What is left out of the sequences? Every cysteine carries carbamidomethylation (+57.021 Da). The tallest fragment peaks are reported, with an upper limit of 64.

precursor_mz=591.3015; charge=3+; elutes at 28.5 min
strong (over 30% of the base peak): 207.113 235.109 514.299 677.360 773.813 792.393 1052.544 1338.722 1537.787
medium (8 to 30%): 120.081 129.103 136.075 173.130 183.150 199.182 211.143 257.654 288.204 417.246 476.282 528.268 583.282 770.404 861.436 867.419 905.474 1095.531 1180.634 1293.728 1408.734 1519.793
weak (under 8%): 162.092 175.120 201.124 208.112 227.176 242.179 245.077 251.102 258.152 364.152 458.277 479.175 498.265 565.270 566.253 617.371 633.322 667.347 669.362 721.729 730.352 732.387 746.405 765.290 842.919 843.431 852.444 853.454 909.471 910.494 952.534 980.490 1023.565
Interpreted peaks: 175.120 -> y1; 288.204 -> y2; 417.246 -> y3; 514.299 -> y4; 257.654 -> y4 2+; 677.360 -> y5; 792.393 -> y6; 905.474 -> y7; 1052.544 -> y8; 1180.634 -> y9; 1293.728 -> y10; 1408.734 -> y11; 1537.787 -> y12; 842.919 -> y13 2+; 235.109 -> b2; 364.152 -> b3; 479.175 -> b4; 867.419 -> b7; 980.490 -> b8; 1095.531 -> b9; 1519.793 -> y12-H2O; 207.113 -> a2; 245.077 -> int. ED; 120.081 -> immonium F; 136.075 -> immonium Y
Match: SFEDIKFIDYPEIR
Conf.: 0.99
Mods: none
Chemical formula: C83H122N18O25
Precursor mass error: -0.1 ppm
Cleavages seen: 13 of 13

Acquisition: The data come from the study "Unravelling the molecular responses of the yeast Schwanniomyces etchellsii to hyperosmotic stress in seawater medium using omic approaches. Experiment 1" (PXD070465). Sample conditions: organism: Schwanniomyces etchellsii; strain: CECT 11406; material: yeast cells. Proteins were subjected to digestion with trypsin. Tandem mass spectra were obtained on TripleTOF 6600+.